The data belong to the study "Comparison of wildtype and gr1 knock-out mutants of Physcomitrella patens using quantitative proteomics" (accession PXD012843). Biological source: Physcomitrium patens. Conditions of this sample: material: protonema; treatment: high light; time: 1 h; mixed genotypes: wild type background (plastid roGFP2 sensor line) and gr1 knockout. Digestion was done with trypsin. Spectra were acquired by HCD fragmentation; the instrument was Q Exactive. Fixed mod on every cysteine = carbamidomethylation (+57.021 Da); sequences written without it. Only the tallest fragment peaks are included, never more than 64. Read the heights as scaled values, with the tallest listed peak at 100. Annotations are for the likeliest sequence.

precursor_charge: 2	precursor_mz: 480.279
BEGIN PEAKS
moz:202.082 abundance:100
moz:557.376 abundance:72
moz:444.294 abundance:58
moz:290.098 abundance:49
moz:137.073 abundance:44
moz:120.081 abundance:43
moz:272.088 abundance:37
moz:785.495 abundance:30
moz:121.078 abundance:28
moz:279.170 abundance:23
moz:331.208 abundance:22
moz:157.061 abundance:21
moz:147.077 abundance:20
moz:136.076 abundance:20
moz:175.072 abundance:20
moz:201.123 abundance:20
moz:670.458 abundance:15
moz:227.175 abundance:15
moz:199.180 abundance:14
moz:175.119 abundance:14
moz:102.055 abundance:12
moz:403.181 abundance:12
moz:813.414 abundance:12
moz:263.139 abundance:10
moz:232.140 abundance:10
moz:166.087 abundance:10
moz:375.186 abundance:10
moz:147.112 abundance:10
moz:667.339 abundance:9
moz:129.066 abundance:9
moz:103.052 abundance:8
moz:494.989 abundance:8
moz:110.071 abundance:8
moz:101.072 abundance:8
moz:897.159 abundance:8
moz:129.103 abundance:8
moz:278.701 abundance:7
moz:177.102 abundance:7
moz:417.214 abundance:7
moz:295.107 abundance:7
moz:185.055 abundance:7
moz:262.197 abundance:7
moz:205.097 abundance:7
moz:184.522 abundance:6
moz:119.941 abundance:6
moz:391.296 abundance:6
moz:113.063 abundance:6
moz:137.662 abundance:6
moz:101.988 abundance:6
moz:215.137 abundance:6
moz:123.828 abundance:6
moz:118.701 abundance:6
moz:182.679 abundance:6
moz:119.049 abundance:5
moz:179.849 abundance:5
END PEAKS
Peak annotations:
ion	m/z
a2	147.077
b2-H2O	157.061
b2	175.072
y1	175.119
int(II-CO)	199.180
int(II)	227.175
y2	232.140
b3-H2O	272.088
b3	290.098
y3	331.208
a4	375.186
b4	403.181
y4	444.294
y5	557.376
y6	670.458
y7	785.495
Match: SSDIIIVGR, 99%
Chemical formula: C41H74N12O14 | Cleavages seen: 7 of 8 | Measured neutral mass: 958.543 Da